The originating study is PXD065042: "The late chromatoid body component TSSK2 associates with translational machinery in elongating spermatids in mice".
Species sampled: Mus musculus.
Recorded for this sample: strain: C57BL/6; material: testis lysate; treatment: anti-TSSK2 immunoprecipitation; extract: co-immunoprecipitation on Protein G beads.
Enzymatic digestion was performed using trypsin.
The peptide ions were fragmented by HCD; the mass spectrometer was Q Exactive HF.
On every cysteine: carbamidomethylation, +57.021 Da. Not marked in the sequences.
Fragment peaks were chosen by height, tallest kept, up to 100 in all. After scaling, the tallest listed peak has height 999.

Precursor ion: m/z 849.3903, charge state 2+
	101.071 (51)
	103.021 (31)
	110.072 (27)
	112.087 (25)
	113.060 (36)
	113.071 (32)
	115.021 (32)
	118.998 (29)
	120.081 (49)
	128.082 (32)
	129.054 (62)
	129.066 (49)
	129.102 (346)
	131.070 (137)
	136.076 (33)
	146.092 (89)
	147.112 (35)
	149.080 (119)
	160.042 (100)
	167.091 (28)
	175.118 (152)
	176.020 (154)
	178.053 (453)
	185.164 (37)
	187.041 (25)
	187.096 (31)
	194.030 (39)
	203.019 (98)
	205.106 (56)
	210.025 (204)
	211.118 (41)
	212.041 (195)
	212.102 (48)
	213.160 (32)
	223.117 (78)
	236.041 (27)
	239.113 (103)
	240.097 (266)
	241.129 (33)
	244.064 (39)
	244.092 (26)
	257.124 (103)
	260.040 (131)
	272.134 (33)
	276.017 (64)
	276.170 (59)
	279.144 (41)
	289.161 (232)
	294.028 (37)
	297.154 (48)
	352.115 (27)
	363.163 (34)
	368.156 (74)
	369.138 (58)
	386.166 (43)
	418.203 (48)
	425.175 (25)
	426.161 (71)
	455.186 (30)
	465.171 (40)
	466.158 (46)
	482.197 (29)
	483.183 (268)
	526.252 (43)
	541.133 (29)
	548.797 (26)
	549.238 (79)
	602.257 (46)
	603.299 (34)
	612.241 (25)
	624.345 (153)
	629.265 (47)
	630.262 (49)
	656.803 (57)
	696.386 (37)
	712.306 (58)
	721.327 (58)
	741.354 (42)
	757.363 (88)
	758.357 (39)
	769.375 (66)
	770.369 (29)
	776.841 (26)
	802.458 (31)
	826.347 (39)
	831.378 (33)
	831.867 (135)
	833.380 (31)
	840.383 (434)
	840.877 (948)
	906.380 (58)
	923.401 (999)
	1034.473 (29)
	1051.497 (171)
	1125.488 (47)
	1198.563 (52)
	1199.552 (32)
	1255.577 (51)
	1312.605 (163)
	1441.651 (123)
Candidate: QQEGGFKPNYMENR [very high, 99%]
Formula: C72H108N22O24S
Calculated mass: 1696.7628 Da
Source protein: Paraspeckle component 1 (Pspc1, Q8R326)
Species: Mus musculus
Observed mass: 1696.766 Da
Fragment ions:
y_7	923.401
prec-NH3²⁺	840.877
prec-H2O²⁺	840.383
b_5-NH3	483.183
b_2-NH3	240.097
y_2	289.161
y_8	1051.497
y_11	1312.605
y_1	175.118
y_12	1441.651
b_2-H2O	239.113
b_2	257.124
b_7-H2O	757.363
y_4	549.238
b_3-H2O	368.156
b_4-NH3	426.161
int. FK	276.170
b_3-NH3	369.138
y_12²⁺	721.327
y_7-NH3	906.380
y_5	712.306
y_11²⁺	656.803
y_9	1198.563
a_1	101.071
y_10	1255.577
imm F	120.081
int. PN	212.102
y_3	418.203
b_6-H2O	629.265
b_3	386.166
y_8²⁺	526.252
y_6	826.347
imm Y	136.076
y_2-NH3	272.134
y_8-NH3	1034.473
b_5-H2O	482.197
int. EN	244.092
y_13-NH3²⁺	776.841
b_4-H2O	425.175
imm R-NH3	112.087